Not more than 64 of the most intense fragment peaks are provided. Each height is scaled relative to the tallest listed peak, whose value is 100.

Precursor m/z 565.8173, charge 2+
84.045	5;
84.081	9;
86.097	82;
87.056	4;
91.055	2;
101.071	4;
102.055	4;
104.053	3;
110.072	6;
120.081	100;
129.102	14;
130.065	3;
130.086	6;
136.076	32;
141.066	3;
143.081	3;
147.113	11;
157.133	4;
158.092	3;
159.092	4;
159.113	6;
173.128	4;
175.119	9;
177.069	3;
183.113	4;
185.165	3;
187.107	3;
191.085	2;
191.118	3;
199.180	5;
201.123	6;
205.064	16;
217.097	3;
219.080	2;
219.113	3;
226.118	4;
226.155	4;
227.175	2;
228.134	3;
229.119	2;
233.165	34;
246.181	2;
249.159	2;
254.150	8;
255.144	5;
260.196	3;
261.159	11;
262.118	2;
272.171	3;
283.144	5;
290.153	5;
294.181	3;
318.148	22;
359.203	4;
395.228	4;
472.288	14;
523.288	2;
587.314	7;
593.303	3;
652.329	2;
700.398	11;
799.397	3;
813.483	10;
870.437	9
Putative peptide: M[+15.9949]GLLLDISPR (very weak) or M[+15.9949]GLILDISPR (very weak) or M[+15.9949]GLILDLSPR (very weak)
Mass alone cannot separate the I and L versions.
Matched peaks (first sequence):
- y1, 175.119
- y2, 272.171
- y3, 359.203
- y4, 472.288
- y5, 587.314
- y6, 700.398
- y7, 813.483
- b2, 205.064
- b3, 318.148
- y1-NH3, 158.092
- y2-NH3, 255.144
- b2-CH4SO, 141.066
- b3-CH4SO, 254.150
- a2, 177.069
- a3, 290.153
- immonium L/I, 86.097
- immonium M, 104.053
Apparently also in the isolation window: FLAFEQTFK, charge 2, m/z 565.80; its peaks: y1 147.113, b2 261.159, y2 294.181, y3 395.228, y4 523.288, y5 652.329, y6 799.397, y7 870.437

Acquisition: Cleaved with trypsin. Instrument: Q Exactive (fragmentation by HCD).